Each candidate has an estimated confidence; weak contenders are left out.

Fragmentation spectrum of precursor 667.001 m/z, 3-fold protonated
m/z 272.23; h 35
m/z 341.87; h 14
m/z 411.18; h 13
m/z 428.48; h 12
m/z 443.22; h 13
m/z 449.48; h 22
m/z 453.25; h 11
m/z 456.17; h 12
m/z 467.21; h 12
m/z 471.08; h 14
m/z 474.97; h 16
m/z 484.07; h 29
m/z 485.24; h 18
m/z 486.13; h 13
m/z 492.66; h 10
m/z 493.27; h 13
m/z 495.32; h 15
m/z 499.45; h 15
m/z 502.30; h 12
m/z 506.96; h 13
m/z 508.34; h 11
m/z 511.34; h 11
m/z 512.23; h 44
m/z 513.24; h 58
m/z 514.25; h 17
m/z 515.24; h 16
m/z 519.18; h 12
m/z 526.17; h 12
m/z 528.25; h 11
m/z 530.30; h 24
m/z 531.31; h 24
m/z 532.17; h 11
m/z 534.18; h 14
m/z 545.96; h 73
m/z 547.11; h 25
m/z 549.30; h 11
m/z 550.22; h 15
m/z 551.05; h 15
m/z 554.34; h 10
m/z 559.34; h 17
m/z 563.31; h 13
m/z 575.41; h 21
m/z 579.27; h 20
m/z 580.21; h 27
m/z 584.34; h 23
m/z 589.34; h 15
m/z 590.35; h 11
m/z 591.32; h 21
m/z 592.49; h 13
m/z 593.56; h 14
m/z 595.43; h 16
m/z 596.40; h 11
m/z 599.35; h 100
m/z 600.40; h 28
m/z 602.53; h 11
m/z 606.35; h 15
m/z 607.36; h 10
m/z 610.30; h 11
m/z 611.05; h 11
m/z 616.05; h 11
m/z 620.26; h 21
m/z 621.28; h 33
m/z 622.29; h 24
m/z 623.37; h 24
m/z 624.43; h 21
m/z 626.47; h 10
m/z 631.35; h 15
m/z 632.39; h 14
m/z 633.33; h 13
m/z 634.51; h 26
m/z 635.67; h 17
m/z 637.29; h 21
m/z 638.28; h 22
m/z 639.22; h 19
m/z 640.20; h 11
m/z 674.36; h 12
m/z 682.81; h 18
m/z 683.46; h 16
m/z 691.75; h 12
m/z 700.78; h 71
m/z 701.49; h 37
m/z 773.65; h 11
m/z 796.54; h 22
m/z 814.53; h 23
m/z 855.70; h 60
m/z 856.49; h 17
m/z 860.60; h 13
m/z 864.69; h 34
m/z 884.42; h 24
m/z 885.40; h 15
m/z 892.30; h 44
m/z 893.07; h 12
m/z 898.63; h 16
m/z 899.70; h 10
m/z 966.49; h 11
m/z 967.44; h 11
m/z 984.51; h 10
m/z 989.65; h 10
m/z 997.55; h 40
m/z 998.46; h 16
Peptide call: VVDGHAGTFISTNTPTEPR
Confidence in the match: 0.99
Modified residues: none | Intensity explained: 26% | Cleavages seen: 8 of 18 | Source protein: Clathrin heavy chain (TCDM_03193, V5BJW2) | Position in protein: 197-215 | Organism: Trypanosoma cruzi | Neutral mass: 1997.981 Da
Assigned peaks: y2+ +PR = 272.23, y4+ +TE = 502.30, y5+ +P = 599.35, y7+ +NT = 814.53, b5+ = 508.34, b6+ +A = 579.27, b9+ +GTF = 884.42, b10+ +I = 997.55, b10++ = 499.45, b12++ +ST = 593.56, b14++ +NT = 700.78, b17++ +PTE = 864.69, b17-H2O++ = 855.70, y5+ iso1 = 600.40, b9+ iso1 = 885.40, b10+ iso1 = 998.46

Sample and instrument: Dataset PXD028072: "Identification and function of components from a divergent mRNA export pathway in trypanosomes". Species sampled: Trypanosoma cruzi Dm28c. Affinity-purified proteins were run into 4–12% NuPAGE gel, silver-stained, excised and digested in-gel with trypsin; peptides were analysed by nano LC-MS/MS on C18 with an Orbitrap (data-dependent CID). Sample conditions: strain: Dm28c; genotype: wild type. Protease used: trypsin. Acquisition instrument: LTQ Orbitrap XL ETD. Expect fragment mass errors of up to 0.5 m/z.